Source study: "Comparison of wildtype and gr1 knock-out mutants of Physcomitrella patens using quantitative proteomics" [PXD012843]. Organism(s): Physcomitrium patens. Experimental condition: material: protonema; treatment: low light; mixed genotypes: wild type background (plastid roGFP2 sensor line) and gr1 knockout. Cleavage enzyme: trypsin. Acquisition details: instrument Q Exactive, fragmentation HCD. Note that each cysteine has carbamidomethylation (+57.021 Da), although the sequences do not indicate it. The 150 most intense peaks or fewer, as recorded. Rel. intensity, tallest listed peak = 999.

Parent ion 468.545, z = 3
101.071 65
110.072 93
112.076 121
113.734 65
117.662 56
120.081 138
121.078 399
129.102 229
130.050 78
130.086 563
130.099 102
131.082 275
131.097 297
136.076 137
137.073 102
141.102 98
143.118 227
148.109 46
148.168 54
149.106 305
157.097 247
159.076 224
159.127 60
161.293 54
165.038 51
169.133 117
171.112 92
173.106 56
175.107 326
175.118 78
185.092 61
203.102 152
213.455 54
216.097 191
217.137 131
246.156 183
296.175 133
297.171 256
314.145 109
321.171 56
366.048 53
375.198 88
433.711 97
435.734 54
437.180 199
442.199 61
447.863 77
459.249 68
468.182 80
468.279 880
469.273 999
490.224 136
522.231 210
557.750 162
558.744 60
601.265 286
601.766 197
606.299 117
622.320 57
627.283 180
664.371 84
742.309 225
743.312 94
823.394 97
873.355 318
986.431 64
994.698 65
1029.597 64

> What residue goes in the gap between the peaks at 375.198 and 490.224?
Gap 115.026: aspartate (D), residue mass 115.027.

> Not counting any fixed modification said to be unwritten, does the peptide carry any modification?
No, there is none to report.

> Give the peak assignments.
175.118 y1, 246.156 y2, 375.198 y3, 490.224 y4, 627.283 y5, 314.145 y5^2, 742.309 y6, 873.355 y7, 437.180 y7^2, 986.431 y8, 522.231 y9^2, 557.750 y10^2, 601.265 y11^2, 203.102 b2, 185.092 b2-H2O, 175.107 a2, 216.097 internal SAG, 110.072 imm H, 601.766 y11^2 M+1, 743.312 y6 M+1

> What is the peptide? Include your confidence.
TTSAGIMDHDEAR
How sure: 99%
Alternatives: none found

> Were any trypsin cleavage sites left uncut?
None.

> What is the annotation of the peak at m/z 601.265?
The m/z 601.265 peak is y11^2, meaning the last 11 residues (SAGIMDHDEAR), charge 2+.

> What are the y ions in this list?
y1, y2, y3, y4, y5, y6, y7, y8, y9, y10 and y11.